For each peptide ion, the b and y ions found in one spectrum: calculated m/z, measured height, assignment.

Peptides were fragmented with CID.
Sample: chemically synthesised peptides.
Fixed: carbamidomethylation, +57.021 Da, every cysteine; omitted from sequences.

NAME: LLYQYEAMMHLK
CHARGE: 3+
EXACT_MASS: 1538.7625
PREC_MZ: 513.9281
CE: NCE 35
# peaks
147.113; 1 y1
199.132; 158 y3^2
227.175; 121 b2
260.197; 7 y2
330.172; 6 y5^2
365.691; 17 y6^2
390.239; 9 b3
397.256; 11 y3
430.212; 6 y7^2
518.297; 2 b4
528.296; 22 y4
575.773; 28 y9^2
640.794; 17 b10^2
657.305; 1000 y10^2
659.337; 40 y5
681.361; 13 b5
697.336; 5 b11^2
713.846; 215 y11^2
730.374; 38 y6
810.403; 12 b6
859.416; 10 y7
881.440; 10 b7
1012.481; 2 b8
1022.480; 25 y8
1143.521; 1 b9
1280.580; 1 b10

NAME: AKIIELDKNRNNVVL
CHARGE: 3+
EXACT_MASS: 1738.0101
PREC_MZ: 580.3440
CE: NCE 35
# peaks
200.139; 66 b2
231.170; 44 y2
278.179; 1 b5^2
313.223; 38 b3
330.239; 1 y3
334.721; 2 b6^2
392.234; 7 b7^2
426.307; 32 b4
444.282; 1 y4
456.282; 3 b8^2
478.785; 45 y8^2
513.303; 12 b9^2
536.299; 12 y9^2
555.350; 29 b5
558.325; 3 y5
591.354; 27 b10^2
592.841; 26 y10^2
648.375; 28 b11^2
657.362; 41 y11^2
668.434; 19 b6
705.397; 101 b12^2
713.904; 306 y12^2
714.426; 306 y6
754.931; 430 b13^2
770.446; 1000 y13^2
783.461; 45 b7
804.465; 845 b14^2
828.469; 11 y7
834.494; 3 y14^2
911.556; 8 b8
956.564; 5 y8
1025.599; 2 b9
1071.591; 1 y9
1181.700; 1 b10
1184.675; 1 y10
1295.743; 3 b11
1313.717; 1 y11
1409.786; 1 b12

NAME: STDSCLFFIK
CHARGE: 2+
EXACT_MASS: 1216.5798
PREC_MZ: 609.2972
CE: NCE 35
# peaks
189.087; 114 b2
260.197; 277 y2
304.114; 128 b3
334.213; 2 y5^2
391.146; 126 b4
407.265; 853 y3
414.228; 19 y6^2
457.744; 26 y7^2
515.257; 115 y8^2
551.177; 95 b5
554.334; 608 y4
565.781; 152 y9^2
664.261; 157 b6
667.418; 308 y5
811.329; 320 b7
827.448; 412 y6
914.480; 822 y7
958.398; 253 b8
1029.507; 1000 y8
1071.482; 378 b9
1130.555; 8 y9

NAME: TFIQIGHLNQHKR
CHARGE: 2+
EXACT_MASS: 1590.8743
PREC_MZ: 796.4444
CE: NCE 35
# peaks
249.123; 70 b2
303.214; 83 y2
362.207; 69 b3
398.233; 17 y6^2
399.219; 16 b7^2
440.273; 108 y3
490.266; 103 b4
495.273; 36 y8^2
551.815; 189 y9^2
568.331; 83 y4
603.350; 50 b5
615.844; 98 y10^2
645.341; 14 b11^2
660.372; 39 b6
672.386; 198 y11^2
682.374; 355 y5
709.389; 55 b12^2
745.921; 53 y12^2
910.515; 132 b8
932.517; 277 y7
989.539; 1000 y8
1024.557; 51 b9
1102.623; 359 y9
1152.616; 88 b10
1230.681; 121 y10
1289.675; 60 b11
1343.766; 22 y11
1417.770; 255 b12

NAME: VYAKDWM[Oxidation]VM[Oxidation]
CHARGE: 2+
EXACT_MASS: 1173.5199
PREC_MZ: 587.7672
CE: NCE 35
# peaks
166.053; 26 y1
263.139; 276 b2
265.122; 249 y2
289.153; 3 b5^2
334.176; 97 b3
382.192; 4 b6^2
412.157; 117 y3
421.183; 1 y6^2
455.710; 39 b7^2
456.701; 24 y7^2
462.271; 60 b4
505.244; 59 b8^2
538.233; 187 y8^2
577.298; 93 b5
598.236; 58 y4
713.263; 99 y5
763.377; 134 b6
841.358; 202 y6
910.413; 371 b7
912.395; 1000 y7
1009.481; 493 b8
1075.459; 56 y8

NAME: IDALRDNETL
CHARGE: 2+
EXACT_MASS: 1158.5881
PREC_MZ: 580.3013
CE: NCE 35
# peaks
229.118; 137 b2
233.150; 166 y2
285.174; 10 b5^2
300.155; 101 b3
362.192; 38 y3
374.185; 29 y6^2
399.709; 30 b7^2
413.239; 52 b4
464.230; 66 b8^2
466.246; 121 y8^2
476.235; 34 y4
514.754; 1000 b9^2
523.759; 99 y9^2
569.341; 226 b5
591.262; 65 y5
684.367; 110 b6
747.363; 206 y6
798.410; 203 b7
860.447; 97 y7
927.453; 413 b8
931.484; 260 y8
1028.501; 138 b9
1046.511; 81 y9

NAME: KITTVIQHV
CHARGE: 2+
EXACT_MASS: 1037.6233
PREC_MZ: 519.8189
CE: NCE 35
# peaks
222.644; 1 b4^2
242.186; 127 b2
255.145; 281 y2
272.179; 1 b5^2
298.182; 7 y5^2
328.721; 2 b6^2
343.234; 51 b3
383.204; 89 y3
399.229; 2 y7^2
444.282; 33 b4
461.279; 989 b8^2
496.288; 340 y4
543.350; 184 b5
595.356; 116 y5
656.434; 160 b6
696.404; 198 y6
784.493; 341 b7
797.452; 1000 y7
910.536; 468 y8
921.552; 42 b8

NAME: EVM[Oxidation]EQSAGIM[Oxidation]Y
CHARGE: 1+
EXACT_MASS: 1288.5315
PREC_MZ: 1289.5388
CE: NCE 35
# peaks
376.154; 18 b3
442.201; 9 y3
499.222; 32 y4
505.196; 17 b4
570.259; 78 y5
633.255; 57 b5
657.291; 198 y6
720.287; 96 b6
785.350; 73 y7
791.324; 211 b7
848.345; 174 b8
914.392; 42 y8
961.430; 1000 b9
1061.428; 106 y9
1108.465; 556 b10
1160.496; 4 y10

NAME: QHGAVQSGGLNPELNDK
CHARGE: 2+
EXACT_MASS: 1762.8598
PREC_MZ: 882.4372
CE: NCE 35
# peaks
262.140; 27 y2
266.125; 23 b2
323.146; 17 b3
376.183; 187 y3
383.186; 1 b8^2
394.183; 7 b4
489.267; 222 y4
493.252; 71 b5
500.259; 7 y9^2
525.260; 2 b11^2
528.770; 7 y10^2
572.286; 3 y11^2
573.786; 3 b12^2
618.309; 32 y5
621.310; 81 b6
636.315; 12 y12^2
708.342; 34 b7
715.362; 1000 y6
721.368; 3 y14^2
749.878; 128 y15^2
751.871; 12 b15^2
765.364; 36 b8
809.384; 200 b16^2
818.408; 151 y16^2
822.385; 20 b9
829.405; 426 y7
935.469; 78 b10
942.489; 81 y8
999.511; 188 y9
1049.512; 139 b11
1056.532; 340 y10
1143.564; 622 y11
1146.565; 10 b12
1271.623; 537 y12
1275.608; 39 b13
1370.691; 225 y13
1388.692; 29 b14
1441.728; 58 y14
1498.750; 387 y15
1502.735; 22 b15
1617.762; 15 b16

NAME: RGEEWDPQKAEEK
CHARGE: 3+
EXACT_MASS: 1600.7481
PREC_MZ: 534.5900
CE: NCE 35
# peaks
172.090; 1 b3^2
214.130; 6 b2
236.611; 1 b4^2
276.155; 140 y2
302.669; 8 y5^2
329.651; 22 b5^2
343.172; 28 b3
366.698; 4 y6^2
387.164; 17 b6^2
405.198; 8 y3
415.224; 927 y7^2
435.691; 4 b7^2
472.215; 170 b4
476.235; 73 y4
499.720; 5 b8^2
563.767; 7 b9^2
565.777; 135 y9^2
599.286; 20 b10^2
604.330; 110 y5
630.299; 17 y10^2
658.294; 57 b5
663.807; 403 b11^2
723.331; 11 y12^2
728.329; 77 b12^2
732.389; 31 y6
773.321; 1000 b6
829.441; 92 y7
870.374; 8 b7
944.468; 7 y8
998.433; 60 b8
1126.528; 3 b9
1130.548; 1 y9
1197.565; 1 b10
1259.590; 1 y10

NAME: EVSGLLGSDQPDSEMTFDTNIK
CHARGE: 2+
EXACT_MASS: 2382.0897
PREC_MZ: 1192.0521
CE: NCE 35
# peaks
373.172; 5 b4
374.240; 11 y3
475.287; 70 y4
486.256; 29 b5
590.314; 152 y5
599.340; 76 b6
656.361; 25 b7
699.316; 3 y12^2
737.383; 128 y6
743.393; 23 b8
763.346; 7 y13^2
838.430; 207 y7
858.420; 64 b9
864.375; 5 y15^2
892.886; 32 y16^2
949.428; 147 y17^2
969.471; 223 y8
986.479; 226 b10
1005.970; 31 y18^2
1034.481; 106 y19^2
1083.532; 7 b11
1098.514; 64 y9
1127.531; 9 y21^2
1185.546; 15 y10
1198.559; 7 b12
1285.591; 18 b13
1300.573; 35 y11
1397.625; 1000 y12
1414.633; 52 b14
1525.684; 139 y13
1545.674; 72 b15
1640.711; 139 y14
1646.721; 57 b16
1727.743; 139 y15
1784.764; 466 y16
1793.790; 85 b17
1897.848; 105 y17
1908.817; 40 b18

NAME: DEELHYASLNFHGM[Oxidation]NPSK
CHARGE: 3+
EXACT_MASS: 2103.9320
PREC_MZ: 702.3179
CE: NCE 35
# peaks
223.124; 14 y4^2
234.145; 42 y2
245.077; 117 b2
325.152; 55 y6^2
331.198; 117 y3
374.119; 225 b3
393.682; 127 y7^2
394.167; 81 b6^2
429.685; 63 b7^2
445.241; 75 y4
467.216; 109 y8^2
473.201; 35 b8^2
487.203; 142 b4
524.237; 105 y9^2
580.779; 150 y10^2
586.765; 192 b10^2
592.276; 142 y5
624.262; 568 b5
624.296; 568 y11^2
649.297; 546 y6
659.814; 831 y12^2
660.299; 831 b11^2
728.828; 162 b12^2
741.346; 658 y13^2
757.339; 121 b13^2
786.356; 319 y7
787.326; 357 b6
809.875; 1000 y14^2
830.857; 209 b14^2
858.363; 208 b7
866.417; 384 y15^2
887.878; 260 b15^2
930.939; 256 y16^2
933.425; 139 y8
936.404; 170 b16^2
945.395; 154 b8
979.921; 195 b17^2
995.460; 51 y17^2
1047.468; 105 y9
1058.479; 78 b9
1160.552; 42 y10
1172.522; 89 b10
1247.584; 32 y11
1318.621; 30 y12
1319.590; 100 b11
1456.649; 12 b12
1481.684; 4 y13
1513.671; 6 b13
1774.749; 2 b15

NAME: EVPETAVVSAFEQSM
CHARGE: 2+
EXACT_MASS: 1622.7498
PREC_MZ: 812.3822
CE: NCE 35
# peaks
229.118; 2 b2
237.090; 27 y2
326.171; 2 b3
365.149; 40 y3
455.214; 50 b4
494.192; 95 y4
556.261; 44 b5
627.298; 207 b6
641.260; 342 y5
712.297; 190 y6
726.367; 600 b7
799.329; 1000 y7
825.435; 678 b8
898.398; 586 y8
912.467; 208 b9
983.504; 221 b10
997.466; 235 y9
1068.503; 87 y10
1130.573; 250 b11
1169.551; 146 y11
1259.615; 62 b12
1298.593; 5 y12
1387.674; 68 b13
1395.646; 21 y13
1474.706; 27 b14

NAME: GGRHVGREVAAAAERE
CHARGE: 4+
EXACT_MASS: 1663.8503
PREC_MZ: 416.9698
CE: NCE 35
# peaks
115.050; 1 b2
136.079; 1 b3^2
148.060; 8 y1
204.609; 12 b4^2
217.106; 6 y3^2
240.805; 2 b7^3
252.624; 99 y4^2
254.143; 9 b5^2
271.151; 3 b3
282.654; 1 b6^2
283.819; 17 b8^3
288.143; 140 y5^2
304.162; 55 y2
316.842; 54 b9^3
323.661; 45 y6^2
340.521; 293 b10^3
359.180; 3 y7^2
360.704; 4 b7^2
364.200; 492 b11^3
367.860; 4 y10^3
387.879; 403 b12^3
408.210; 56 b4
411.558; 6 b13^3
419.890; 1 y12^3
425.226; 13 b8^2
433.204; 347 y3
454.573; 8 b14^3
465.576; 9 y13^3
474.760; 72 b9^2
504.241; 580 y4
506.606; 48 b15^3
507.279; 12 b5
510.278; 441 b10^2
545.797; 1000 b11^2
551.286; 20 y10^2
564.300; 2 b6
575.278; 217 y5
579.797; 56 y11^2
581.315; 780 b12^2
616.834; 42 b13^2
629.331; 14 y12^2
646.315; 53 y6
681.355; 1 b14^2
717.353; 3 y7
816.421; 1 y8